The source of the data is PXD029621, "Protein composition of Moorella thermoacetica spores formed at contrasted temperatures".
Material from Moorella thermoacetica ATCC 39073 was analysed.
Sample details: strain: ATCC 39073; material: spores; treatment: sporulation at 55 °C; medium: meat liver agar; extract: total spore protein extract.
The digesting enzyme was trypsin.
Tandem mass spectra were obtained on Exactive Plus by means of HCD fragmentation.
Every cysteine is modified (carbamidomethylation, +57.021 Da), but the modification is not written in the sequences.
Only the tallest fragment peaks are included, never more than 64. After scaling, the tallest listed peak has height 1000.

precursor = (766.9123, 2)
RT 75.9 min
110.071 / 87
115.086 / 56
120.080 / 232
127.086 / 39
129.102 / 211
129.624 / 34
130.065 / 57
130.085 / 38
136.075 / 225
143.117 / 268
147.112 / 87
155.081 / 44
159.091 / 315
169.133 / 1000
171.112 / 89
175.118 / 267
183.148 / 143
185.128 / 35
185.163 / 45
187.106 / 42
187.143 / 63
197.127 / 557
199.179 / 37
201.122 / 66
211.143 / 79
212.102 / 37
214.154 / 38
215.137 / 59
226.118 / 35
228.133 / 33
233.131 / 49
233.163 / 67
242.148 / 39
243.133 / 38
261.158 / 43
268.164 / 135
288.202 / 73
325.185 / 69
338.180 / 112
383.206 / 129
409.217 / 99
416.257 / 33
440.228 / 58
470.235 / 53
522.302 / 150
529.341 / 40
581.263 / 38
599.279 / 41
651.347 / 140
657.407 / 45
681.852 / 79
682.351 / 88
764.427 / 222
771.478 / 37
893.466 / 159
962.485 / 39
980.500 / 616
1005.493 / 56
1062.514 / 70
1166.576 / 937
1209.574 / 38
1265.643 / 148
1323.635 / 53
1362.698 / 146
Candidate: GIPVWSELELAYR (99%)
Elemental formula: C72H109N17O20; Monoisotopic mass: 1531.8035 Da; Share of listed intensity explained: 75%; Bond coverage: 11 of 12; Stretches of unproven order: G1-I2
Annotated peaks:
136.075 → immonium Y
143.117 → a(2)
159.091 → immonium W
169.133 → int PV-CO
171.112 → b(2)
175.118 → y(1)
183.148 → int IP-CO
185.128 → int LA
197.127 → int PV
211.143 → int IP
215.137 → int EL-CO
243.133 → int EL
268.164 → b(3)
338.180 → y(2)
383.206 → int PVW
409.217 → y(3)
470.235 → int PVWS
522.302 → y(4)
599.279 → int PVWSE
651.347 → y(5)
681.852 → y(11)²⁺
682.351 → y(11)²⁺ 13C
764.427 → y(6)
893.466 → y(7)
962.485 → y(8)-H2O
980.500 → y(8)
1166.576 → y(9)
1265.643 → y(10)
1362.698 → y(11)